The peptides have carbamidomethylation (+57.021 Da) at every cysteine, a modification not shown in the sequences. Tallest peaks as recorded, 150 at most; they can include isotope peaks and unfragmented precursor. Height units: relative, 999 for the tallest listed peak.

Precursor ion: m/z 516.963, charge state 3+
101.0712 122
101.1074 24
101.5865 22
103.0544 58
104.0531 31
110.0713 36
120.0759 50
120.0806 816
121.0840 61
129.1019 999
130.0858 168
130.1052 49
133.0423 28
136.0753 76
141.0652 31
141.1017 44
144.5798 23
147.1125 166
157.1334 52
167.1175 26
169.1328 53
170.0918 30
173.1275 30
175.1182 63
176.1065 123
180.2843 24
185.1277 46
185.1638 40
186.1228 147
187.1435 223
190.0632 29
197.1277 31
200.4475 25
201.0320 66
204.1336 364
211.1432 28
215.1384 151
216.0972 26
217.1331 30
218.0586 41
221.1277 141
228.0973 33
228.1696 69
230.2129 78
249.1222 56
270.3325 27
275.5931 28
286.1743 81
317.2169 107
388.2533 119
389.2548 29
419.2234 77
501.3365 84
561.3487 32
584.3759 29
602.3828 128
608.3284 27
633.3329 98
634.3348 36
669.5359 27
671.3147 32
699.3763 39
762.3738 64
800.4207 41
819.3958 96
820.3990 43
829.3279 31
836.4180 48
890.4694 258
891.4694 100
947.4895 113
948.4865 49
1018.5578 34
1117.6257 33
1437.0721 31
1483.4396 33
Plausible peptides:
1) FTLRDEGKTIAIGK (prob. 99%)
Formula: C69H117N19O21 | Intensity explained: 67% | Precursor neutral mass: 1547.867 Da | Residues the ladder does not order: F1-T2, L3-D5
Explained peaks: K immonium at 101.11 | F immonium at 120.08 | F immonium isotope at 121.08 | y1-H2O at 129.10 | y1-NH3 at 130.09 | y1-H2O isotope at 130.11 | y1 at 147.11 | internal IA-CO at 157.13 | internal IA at 185.13 | y2-H2O at 186.12 | internal TL-CO at 187.14 | internal TL-H2O at 197.13 | y2 at 204.13 | internal TL at 215.14 | a2 at 221.13 | b2 at 249.12 | internal TIA at 286.17 | y3 at 317.22 | y4 at 388.25 | y4 isotope at 389.25 | y5 at 501.34 | y6-H2O at 584.38 | y6 at 602.38 | b5 at 633.33 | b5 isotope at 634.33 | b6 at 762.37 | b7 at 819.40 | b7 isotope at 820.40 | b8 at 947.49 | b8 isotope at 948.49

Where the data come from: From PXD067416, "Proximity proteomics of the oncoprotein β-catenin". Sample: Homo sapiens. enzyme=trypsin. The peptide ions were fragmented by HCD; the mass spectrometer was LTQ Orbitrap Velos.